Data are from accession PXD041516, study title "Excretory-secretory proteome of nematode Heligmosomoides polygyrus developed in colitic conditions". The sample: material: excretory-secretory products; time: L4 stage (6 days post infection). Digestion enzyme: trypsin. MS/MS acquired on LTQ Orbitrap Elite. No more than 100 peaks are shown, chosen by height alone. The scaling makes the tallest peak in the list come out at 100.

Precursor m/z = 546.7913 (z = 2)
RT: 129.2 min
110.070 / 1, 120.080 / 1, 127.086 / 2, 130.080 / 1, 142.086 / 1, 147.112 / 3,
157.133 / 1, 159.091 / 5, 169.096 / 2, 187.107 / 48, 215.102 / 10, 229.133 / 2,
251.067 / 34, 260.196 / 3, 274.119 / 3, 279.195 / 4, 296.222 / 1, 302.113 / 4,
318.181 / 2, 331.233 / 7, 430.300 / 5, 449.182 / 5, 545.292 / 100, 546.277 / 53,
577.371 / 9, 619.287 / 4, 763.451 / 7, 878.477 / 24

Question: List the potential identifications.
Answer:
1) DVDWFVALK | 99%

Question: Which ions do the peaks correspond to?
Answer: Imm-F at 120.080, y1 at 147.112, Imm-W at 159.091, a2 at 187.107, b2 at 215.102, y2 at 260.196, internal DW-CO at 274.119, internal DW at 302.113, internal FVA at 318.181, y3 at 331.233, y4 at 430.300, internal DWF at 449.182, y5 at 577.371, y6 at 763.451, y7 at 878.477

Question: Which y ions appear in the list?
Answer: y1, y2, y3, y4, y5, y6 and y7.

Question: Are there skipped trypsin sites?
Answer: No missed cleavages.

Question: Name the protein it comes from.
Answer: Deoxyribonuclease II (HPBE_LOCUS6984, A0A183FJ39), residues 30 to 38.

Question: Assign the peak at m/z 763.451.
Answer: The annotation at m/z 763.451 is y6, which stands for the last 6 residues (WFVALK), charge 1+.